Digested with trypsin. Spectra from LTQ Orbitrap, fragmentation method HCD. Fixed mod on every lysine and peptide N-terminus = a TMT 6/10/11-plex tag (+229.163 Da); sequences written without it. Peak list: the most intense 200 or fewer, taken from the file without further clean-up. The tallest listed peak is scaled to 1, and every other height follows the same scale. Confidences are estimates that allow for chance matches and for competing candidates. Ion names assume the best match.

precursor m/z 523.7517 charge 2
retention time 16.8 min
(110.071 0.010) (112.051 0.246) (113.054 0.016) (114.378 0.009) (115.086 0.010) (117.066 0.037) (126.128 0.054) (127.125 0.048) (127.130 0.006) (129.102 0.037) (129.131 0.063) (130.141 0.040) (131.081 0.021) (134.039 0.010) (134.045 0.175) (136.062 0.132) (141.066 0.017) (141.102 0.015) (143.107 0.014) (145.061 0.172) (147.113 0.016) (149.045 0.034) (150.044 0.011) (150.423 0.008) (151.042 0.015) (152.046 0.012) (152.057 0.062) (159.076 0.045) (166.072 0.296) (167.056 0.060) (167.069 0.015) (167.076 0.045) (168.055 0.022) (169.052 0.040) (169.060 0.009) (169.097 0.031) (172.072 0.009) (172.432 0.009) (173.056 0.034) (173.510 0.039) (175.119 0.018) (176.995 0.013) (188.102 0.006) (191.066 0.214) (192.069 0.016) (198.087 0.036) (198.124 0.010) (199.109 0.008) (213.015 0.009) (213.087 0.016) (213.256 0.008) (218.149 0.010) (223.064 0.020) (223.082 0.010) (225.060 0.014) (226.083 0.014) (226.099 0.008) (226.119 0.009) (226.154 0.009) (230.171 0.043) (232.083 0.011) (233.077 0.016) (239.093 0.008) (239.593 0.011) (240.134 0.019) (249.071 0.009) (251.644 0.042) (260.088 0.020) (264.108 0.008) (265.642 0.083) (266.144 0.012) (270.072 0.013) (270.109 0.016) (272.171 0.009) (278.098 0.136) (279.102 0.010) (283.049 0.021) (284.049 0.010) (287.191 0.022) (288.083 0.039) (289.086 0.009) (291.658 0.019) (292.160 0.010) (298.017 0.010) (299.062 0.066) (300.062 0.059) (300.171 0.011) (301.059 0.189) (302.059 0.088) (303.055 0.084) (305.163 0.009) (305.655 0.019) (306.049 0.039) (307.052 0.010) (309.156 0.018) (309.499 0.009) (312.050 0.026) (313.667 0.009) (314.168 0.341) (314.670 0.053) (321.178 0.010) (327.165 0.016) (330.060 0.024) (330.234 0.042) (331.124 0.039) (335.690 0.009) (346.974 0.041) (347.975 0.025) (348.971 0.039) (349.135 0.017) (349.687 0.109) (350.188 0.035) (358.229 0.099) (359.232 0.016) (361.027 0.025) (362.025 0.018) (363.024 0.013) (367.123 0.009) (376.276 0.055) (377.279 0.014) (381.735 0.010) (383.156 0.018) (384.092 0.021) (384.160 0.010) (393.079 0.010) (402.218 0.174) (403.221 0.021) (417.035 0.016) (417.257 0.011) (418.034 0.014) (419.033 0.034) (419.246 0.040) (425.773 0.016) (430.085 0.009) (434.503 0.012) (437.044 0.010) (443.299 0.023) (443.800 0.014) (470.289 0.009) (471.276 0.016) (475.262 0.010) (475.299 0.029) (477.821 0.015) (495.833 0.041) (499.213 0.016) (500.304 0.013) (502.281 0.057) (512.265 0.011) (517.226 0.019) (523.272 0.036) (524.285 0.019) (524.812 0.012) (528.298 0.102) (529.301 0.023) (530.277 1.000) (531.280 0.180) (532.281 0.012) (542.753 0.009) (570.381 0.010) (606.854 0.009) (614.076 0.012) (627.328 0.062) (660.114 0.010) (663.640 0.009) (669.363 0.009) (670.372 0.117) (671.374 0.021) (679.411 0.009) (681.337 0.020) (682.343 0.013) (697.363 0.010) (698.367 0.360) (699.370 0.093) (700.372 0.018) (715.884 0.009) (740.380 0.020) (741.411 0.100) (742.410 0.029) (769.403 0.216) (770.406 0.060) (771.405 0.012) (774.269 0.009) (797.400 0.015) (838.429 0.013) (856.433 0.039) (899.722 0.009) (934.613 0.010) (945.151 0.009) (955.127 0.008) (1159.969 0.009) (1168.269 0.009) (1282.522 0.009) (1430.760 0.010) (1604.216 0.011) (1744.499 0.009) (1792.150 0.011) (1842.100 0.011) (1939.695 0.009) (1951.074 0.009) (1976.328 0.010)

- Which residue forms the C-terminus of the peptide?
  Aspartate (D).

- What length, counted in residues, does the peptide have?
  A total of 9 residues.

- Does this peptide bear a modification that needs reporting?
  No reportable modification.

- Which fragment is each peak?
  117.066 (int. SG-28), 126.128 (tag reporter), 127.125 (tag reporter), 127.130 (tag reporter), 129.131 (tag reporter), 130.141 (tag reporter), 131.081 (int. AS-28), 134.045 (y1), 141.066 (int. AS-18), 141.102 (int. PA-28), 145.061 (int. SG), 159.076 (int. AS), 169.097 (int. PA), 173.056 (y2-18), 191.066 (y2), 192.069 (y2 iso1), 198.124 (int. QP-28), 226.119 (int. QP), 230.171 (tag ion), 240.134 (int. PAA), 260.088 (y3-18), 278.098 (y3), 279.102 (y3 iso1), 287.191 (b1), 327.165 (int. PAAS), 331.124 (y4-18), 349.135 (y4), 402.218 (b2), 403.221 (b2 iso1), 499.213 (y6-18), 502.281 (a3), 512.265 (b3-18), 517.226 (y6), 530.277 (b3), 531.280 (b3 iso1), 532.281 (b3 iso2), 627.328 (b4), 670.372 (a5), 671.374 (a5 iso1), 681.337 (b5-17), 682.343 (b5-17 iso1), 698.367 (b5), 699.370 (b5 iso1), 700.372 (b5 iso2), 741.411 (a6), 742.410 (a6 iso1), 769.403 (b6), 770.406 (b6 iso1), 771.405 (b6 iso2), 838.429 (b7-18), 856.433 (b7)

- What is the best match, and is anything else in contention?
  1. GDQPAASGD, probability 99%

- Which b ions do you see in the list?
  b1, b2, b3, b4, b5, b6 and b7.